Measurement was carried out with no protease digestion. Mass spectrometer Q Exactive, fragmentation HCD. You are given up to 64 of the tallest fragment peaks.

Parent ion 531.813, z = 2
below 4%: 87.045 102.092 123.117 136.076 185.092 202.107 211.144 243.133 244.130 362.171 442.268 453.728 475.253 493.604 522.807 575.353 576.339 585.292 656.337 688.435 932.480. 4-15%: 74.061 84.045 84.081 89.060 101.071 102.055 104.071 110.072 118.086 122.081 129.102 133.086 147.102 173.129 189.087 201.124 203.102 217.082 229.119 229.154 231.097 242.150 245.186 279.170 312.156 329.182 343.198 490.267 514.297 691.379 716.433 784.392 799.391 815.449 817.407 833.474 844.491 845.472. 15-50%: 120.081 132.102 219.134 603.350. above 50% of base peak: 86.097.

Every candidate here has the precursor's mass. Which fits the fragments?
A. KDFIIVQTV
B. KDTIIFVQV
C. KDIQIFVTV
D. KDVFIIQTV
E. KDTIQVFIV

Choose D, KDVFIIQTV. The number of matched b and y ions is 5 for A, 2 for B, 4 for C, 8 for D and 3 for E.

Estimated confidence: firm
Fragment matches: immonium T 74.06, immonium Q-NH3 84.05, immonium K-NH3 84.08, immonium L/I 86.10, immonium Q 101.07, y1 118.09, immonium F 120.08, y2-H2O 201.12, y2 219.13, int IQ 242.15, b2 244.13, y3-H2O 329.18, b3 343.20, int DVF 362.17, y4-H2O 442.27, int DVFI 475.25, b4 490.27, prec-H2O(2+) 522.81, a5 575.35, b5 603.35, b6 716.43, b7 844.49
Another precursor seems to contribute: TEEKPIFSL, 2+, precursor 532.29. Ions: y1 132.10, b2 231.10, y5 576.34, b5 585.29, y7 833.47, b8 932.48